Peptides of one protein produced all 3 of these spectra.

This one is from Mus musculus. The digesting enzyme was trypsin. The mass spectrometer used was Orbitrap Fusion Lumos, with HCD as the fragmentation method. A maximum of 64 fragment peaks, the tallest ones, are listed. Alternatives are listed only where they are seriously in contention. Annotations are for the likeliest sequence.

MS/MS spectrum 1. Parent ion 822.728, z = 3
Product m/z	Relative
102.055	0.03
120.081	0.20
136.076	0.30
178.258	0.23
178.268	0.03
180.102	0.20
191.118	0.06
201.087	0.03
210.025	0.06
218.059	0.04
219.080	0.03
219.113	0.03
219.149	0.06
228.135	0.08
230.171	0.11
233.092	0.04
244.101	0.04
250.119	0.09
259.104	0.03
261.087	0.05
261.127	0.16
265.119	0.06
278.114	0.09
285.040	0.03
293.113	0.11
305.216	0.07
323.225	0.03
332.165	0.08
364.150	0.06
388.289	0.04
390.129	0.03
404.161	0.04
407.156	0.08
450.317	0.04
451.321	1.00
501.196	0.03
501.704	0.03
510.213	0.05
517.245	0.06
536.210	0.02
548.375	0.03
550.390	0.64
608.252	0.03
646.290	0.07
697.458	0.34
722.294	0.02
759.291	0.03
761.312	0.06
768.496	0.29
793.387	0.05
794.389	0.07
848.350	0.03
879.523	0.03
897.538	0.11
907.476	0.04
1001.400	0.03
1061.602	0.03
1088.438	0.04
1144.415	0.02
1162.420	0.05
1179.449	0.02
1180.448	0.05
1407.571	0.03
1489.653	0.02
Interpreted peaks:
y1: 451.321
y2: 550.390
y3: 697.458
Imm-Y: 136.076
y4: 768.496
Imm-F: 120.081
b2: 261.127
int(YE): 293.113
y5: 897.538
int(NY-CO): 250.119
int(NY): 278.114
int(IN): 228.135
b3: 332.165
int(NYE): 407.156
b6: 646.290
intact tag: 305.216
b7: 761.312
int(YEA): 364.150
b5: 517.245
int(AF-CO): 191.118
int(YE-CO): 265.119
b11-NH3: 1162.420
int(M(+15.99)AGQ): 404.161
int(GC(+57.02)): 218.059
int(AF): 219.113
Imm-E: 102.055
int(M(+15.99)A): 219.080
int(EA): 201.087
b8: 848.350
b10-H2O: 1001.400
int(SNG): 259.104
y5-H2O: 879.523
b11: 1179.449
Proposed sequence: LM(+15.99)AGQEDSNGC(+57.02)INYEAFVK(+304.21) [99%]

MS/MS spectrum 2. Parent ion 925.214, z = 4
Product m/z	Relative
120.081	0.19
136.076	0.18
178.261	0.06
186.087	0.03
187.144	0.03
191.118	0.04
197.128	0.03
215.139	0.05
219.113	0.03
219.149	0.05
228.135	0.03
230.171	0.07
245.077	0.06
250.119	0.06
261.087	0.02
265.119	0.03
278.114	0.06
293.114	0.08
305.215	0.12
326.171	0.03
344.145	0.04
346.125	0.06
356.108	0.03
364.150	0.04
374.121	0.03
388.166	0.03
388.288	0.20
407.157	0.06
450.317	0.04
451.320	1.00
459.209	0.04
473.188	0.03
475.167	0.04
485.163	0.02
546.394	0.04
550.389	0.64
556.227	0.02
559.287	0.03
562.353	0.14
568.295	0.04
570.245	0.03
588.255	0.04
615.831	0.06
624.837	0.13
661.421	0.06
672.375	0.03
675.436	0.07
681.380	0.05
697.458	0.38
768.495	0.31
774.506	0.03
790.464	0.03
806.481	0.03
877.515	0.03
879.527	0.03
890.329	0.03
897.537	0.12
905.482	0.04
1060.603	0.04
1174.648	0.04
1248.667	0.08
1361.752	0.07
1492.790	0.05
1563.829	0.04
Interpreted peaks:
y1: 451.320
y2: 550.389
y3: 697.458
y4: 768.495
Imm-F: 120.081
Imm-Y: 136.076
int(EK(+304.21)): 562.353
b8 2+: 624.837
y5: 897.537
intact tag: 305.215
b8: 1248.667
int(YE): 293.114
int(EK(+304.21)L): 675.436
b9: 1361.752
int(NY): 278.114
int(NY-CO): 250.119
b8-H2O 2+: 615.831
int(TED): 346.125
int(ED): 245.077
int(NYE): 407.157
int(VEK(+304.21)): 661.421
b9 2+: 681.380
b10: 1492.790
b2: 215.139
int(AF-CO): 191.118
y6: 1060.603
int(TEDE): 475.167
y7: 1174.648
b5: 588.255
b4: 459.209
int(K(+304.21)L): 546.394
int(DEV): 344.145
b11: 1563.829
int(YEA): 364.150
b3-H2O: 326.171
b2-H2O: 197.128
int(EVEK(+304.21)): 790.464
int(C(+57.02)IN): 388.166
int(YE-CO): 265.119
a2: 187.144
int(AF): 219.113
int(EDE): 374.121
int(IN): 228.135
b9-H2O 2+: 672.375
b5-H2O: 570.245
int(EDE-H2O): 356.108
y5-H2O: 879.527
int(EK(+304.21)LM): 806.481
int(EDEV): 473.188
int(GQ): 186.087
int(VEK(+304.21)L): 774.506
Proposed sequence: LTEDEVEK(+304.21)LMAGQEDSNGC(+57.02)INYEAFVK(+304.21) [99%]

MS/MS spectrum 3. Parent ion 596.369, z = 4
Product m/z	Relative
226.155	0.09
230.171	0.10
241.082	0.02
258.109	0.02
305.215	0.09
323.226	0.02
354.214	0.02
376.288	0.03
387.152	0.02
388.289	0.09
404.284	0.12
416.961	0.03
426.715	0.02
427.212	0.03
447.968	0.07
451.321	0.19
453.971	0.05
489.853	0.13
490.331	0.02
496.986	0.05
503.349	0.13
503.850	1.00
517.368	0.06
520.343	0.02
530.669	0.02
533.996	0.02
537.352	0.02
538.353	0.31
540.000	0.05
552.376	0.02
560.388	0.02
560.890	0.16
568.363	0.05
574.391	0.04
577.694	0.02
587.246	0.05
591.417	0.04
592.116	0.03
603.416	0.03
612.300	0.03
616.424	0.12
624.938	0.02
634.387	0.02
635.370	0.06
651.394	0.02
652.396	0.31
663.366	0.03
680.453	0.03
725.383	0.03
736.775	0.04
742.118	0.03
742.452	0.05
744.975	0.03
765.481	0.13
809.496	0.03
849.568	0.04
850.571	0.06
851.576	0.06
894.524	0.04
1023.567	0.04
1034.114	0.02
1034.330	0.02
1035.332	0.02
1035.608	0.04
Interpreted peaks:
y2: 538.353
y3: 652.396
y1: 451.321
y4: 765.481
b6 2+: 616.424
intact tag: 305.215
y3-NH3: 635.370
b9 3+: 540.000
b8 3+: 496.986
b7 3+: 453.971
y5: 894.524
y6: 1023.567
b9 2+: 809.496
b7 2+: 680.453
int(LGK(+304.21)): 603.416
p-NH3 4+: 592.116
b8 2+: 744.975
int(QEE): 387.152
b10 3+: 577.694
y2-H2O: 520.343
y3-H2O: 634.387
Proposed sequence: VLGK(+304.21)PK(+304.21)QEELNSK(+304.21) [99%]

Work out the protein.
Myosin light chain 3 (Myl3, P09542).

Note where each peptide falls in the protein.
VLGKPKQEELNSK (104-116), LTEDEVEKLMAGQEDSNGCINYEAFVK (173-199), LMAGQEDSNGCINYEAFVK (181-199).

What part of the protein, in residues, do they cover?
40 of 204 residues covered (20%).